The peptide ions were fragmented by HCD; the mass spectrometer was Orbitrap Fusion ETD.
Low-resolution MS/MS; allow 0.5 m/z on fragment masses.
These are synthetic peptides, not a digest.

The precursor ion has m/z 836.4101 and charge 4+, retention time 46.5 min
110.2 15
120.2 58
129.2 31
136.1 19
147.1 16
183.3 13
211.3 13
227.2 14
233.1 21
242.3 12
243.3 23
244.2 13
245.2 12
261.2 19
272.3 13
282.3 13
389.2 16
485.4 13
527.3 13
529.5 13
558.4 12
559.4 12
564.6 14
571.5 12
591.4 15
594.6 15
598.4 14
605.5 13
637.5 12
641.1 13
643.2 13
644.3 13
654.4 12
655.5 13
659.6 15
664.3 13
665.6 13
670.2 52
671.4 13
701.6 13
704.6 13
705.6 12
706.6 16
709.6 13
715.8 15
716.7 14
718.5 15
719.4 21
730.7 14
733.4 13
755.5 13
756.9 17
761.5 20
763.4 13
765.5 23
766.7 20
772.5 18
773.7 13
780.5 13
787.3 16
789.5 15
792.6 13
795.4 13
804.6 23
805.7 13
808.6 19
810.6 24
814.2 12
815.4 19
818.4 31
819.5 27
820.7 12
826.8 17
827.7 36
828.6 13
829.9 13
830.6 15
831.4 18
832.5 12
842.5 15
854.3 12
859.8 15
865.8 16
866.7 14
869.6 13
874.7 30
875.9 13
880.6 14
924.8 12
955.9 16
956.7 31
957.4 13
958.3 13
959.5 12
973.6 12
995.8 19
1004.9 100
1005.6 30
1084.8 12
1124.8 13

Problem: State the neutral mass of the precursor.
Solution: The m/z less the proton mass (1.00728), all multiplied by 4, is 3341.611 Da.

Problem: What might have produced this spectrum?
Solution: LKESLM[+15.9949]TPGSGAFPYQSDFWQHLQSSGLSK 99%

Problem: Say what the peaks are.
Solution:
147.1: y1
706.6: y7
956.7: y9
1084.8: y10
874.7: y15²⁺
1004.9: y17²⁺
670.2: y17³⁺
242.3: b2
571.5: b5
718.5: b6
973.6: b9
129.2: y1-H2O
110.2: imm H
120.2: imm F
136.1: imm Y